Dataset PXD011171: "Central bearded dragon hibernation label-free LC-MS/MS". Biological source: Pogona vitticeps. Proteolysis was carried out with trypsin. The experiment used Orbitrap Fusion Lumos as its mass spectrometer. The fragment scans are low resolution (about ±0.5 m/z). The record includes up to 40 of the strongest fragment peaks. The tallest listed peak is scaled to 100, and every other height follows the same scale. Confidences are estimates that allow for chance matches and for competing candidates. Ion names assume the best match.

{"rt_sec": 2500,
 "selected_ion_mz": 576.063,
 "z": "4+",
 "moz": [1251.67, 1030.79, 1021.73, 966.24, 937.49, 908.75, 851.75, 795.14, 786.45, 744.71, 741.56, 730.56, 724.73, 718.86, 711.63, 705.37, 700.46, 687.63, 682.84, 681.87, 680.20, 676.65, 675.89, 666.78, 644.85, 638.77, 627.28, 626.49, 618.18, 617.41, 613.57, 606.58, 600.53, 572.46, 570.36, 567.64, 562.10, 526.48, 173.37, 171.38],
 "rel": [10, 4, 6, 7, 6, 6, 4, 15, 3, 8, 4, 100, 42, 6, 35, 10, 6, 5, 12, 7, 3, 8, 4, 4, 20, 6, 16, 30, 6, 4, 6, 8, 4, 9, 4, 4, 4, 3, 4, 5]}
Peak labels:
  741.56 y6
  1251.67 y12
  626.49 y12²⁺
  675.89 y13²⁺
  744.71 y14²⁺
  795.14 y15²⁺
  908.75 y17²⁺
  617.41 y12-H2O²⁺
  705.37 y20-H2O³⁺ or y20-NH3³⁺
Ranking:
- IGSLDNITHVPGGGNKKIESHK, probability 0.99
Monoisotopic mass: 2300.2237 Da
Explained intensity: 20%
Bonds covered: 6 of 21
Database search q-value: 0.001
Protein match: Microtubule-associated protein (LOC110082048, A0ABM5GRP7)
Position in protein: 546-567
Taxon: Pogona vitticeps
Precursor neutral mass: 2300.223 Da
Order taken from the database: I1-D5, N6-I7, P11-K16, K17-K22